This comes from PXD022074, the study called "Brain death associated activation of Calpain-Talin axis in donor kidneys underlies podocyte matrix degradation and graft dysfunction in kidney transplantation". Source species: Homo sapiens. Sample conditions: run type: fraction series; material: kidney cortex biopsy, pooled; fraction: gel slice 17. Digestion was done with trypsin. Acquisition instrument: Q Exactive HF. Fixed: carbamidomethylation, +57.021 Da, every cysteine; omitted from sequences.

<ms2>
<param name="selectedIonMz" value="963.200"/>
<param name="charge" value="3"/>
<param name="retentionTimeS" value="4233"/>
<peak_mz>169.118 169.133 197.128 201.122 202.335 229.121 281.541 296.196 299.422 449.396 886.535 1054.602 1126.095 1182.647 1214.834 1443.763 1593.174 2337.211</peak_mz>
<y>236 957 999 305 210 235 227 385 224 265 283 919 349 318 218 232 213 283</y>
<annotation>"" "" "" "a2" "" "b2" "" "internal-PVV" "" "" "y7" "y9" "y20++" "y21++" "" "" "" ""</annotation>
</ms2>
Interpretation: DIPVVIDADGLWLVAQQPALIHGYRK (toss-up, 60%) or another sequence or form (toss-up, 40%)